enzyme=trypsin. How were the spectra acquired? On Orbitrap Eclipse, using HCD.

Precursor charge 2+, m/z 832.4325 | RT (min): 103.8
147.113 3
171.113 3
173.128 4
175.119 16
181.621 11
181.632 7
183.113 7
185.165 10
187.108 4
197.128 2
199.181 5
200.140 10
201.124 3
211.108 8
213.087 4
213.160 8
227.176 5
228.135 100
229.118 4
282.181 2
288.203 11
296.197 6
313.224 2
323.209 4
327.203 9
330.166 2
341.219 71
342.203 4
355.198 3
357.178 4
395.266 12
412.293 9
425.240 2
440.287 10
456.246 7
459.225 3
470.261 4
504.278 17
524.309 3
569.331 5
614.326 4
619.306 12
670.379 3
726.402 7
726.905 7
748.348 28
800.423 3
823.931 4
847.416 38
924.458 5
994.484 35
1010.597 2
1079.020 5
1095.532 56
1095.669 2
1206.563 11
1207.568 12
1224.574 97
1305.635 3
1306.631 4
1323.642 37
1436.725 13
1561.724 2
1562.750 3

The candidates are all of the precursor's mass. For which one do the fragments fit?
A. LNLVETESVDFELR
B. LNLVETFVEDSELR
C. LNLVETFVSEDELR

LNLVETFVEDSELR, listed as B. Matched b and y fragment ions: 12 for A, 16 for B and 14 for C.

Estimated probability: 99%
Annotated peaks:
175.119 y1
185.165 LV-CO internal
200.140 a2
201.124 VE-CO internal
211.108 b2-NH3
213.160 LV internal
228.135 b2
229.118 VE internal
288.203 y2
313.224 a3
323.209 b3-H2O
327.203 NLV internal
330.166 VET internal
341.219 b3
342.203 LVE internal
412.293 a4
440.287 b4
456.246 NLVE internal
504.278 y4
569.331 b5
619.306 y5
670.379 b6
748.348 y6
800.423 b7-NH3
847.416 y7
994.484 y8
1095.532 y9
1206.563 y10-H2O
1207.568 y10-H2O isotope
1224.574 y10
1305.635 y11-H2O
1306.631 y11-H2O isotope
1323.642 y11
1436.725 y12